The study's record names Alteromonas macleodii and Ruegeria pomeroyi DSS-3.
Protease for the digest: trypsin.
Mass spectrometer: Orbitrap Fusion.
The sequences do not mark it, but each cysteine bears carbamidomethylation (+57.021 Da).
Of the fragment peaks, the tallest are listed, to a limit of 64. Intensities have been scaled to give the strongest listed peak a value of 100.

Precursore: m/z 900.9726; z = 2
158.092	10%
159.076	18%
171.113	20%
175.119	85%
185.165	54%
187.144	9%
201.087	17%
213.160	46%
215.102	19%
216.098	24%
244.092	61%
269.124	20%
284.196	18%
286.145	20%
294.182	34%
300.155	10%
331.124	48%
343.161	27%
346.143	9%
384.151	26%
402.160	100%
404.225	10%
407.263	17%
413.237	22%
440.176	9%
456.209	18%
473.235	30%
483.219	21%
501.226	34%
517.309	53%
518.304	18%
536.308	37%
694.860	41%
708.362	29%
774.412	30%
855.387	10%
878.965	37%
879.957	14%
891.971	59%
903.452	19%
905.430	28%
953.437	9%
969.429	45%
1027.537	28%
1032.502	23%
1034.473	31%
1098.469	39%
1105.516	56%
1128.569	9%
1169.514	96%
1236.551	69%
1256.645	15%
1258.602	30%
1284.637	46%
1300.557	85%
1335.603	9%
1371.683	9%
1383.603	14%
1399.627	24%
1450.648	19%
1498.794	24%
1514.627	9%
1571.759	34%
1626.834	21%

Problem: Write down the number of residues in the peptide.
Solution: The peptide has 15 residues.

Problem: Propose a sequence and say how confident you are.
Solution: IVAELSREEQELTQR
ID confidence: near certain, 99%
Next best: none found

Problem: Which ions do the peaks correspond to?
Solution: y1 +R 175.12, y3 +TQ 404.23, y4 +L 517.31, y6 +QE 774.41, y7 +E 903.45, y8 +E 1032.50, y11^2 +LSR 694.86, b2 +IV 213.16, b3 +A 284.20, b4 +E 413.24, b9 1027.54, b11 +QE 1284.64, b14 +LTQ 1626.83, y1-NH3 158.09, y10-NH3 1258.60, y11-NH3 1371.68, y13-NH3 1571.76, a2 185.17, a11 1256.65, precursor-H2O^2 891.97, internal-VAE 300.16
Likely co-fragmented peptide: ASQDVMAENM[Oxidation]GDELFK/2 at m/z 900.89, with b2 159.08, y2 294.18, b4 402.16, y3 407.26, b5 501.23, y4 536.31, y7 855.39, y8 969.43, y10 1169.51, y11 1300.56, y12 1399.63